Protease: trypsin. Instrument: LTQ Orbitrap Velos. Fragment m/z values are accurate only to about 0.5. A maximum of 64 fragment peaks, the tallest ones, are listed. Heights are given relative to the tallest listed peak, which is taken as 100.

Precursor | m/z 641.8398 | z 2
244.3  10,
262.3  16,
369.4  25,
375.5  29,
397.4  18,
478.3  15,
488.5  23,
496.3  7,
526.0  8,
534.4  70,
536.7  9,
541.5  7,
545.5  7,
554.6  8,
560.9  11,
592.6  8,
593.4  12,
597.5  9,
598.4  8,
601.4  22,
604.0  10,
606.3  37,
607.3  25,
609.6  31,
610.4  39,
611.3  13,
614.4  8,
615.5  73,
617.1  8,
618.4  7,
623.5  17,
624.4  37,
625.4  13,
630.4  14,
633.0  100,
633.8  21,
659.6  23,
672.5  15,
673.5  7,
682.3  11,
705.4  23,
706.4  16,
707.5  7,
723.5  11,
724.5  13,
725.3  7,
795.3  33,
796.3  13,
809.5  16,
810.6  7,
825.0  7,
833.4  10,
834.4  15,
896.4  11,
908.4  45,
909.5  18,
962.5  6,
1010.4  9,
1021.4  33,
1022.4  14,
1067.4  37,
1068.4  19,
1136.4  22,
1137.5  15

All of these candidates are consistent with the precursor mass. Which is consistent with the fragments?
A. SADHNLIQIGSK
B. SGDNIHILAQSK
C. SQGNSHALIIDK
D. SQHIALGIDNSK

Best fit: C

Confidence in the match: high, 99%
Fragment annotation:
- 633.0: p-H2O^2+
- 534.4: y10^2+
- 908.4: b9
- 1067.4: y10
- 1021.4: b10
- 795.3: b8
- 488.5: y4
- 601.4: y5
- 1136.4: b11
- 1068.4: y10 M+1
- 909.5: b9 M+1
- 262.3: y2
- 809.5: y7
- 672.5: y6
- 1137.5: b11 M+1
- 1022.4: b10 M+1
- 796.3: b8 M+1
- 896.4: y8
- 682.3: b7
- 1010.4: y9
- 810.6: y7 M+1
- 673.5: y6 M+1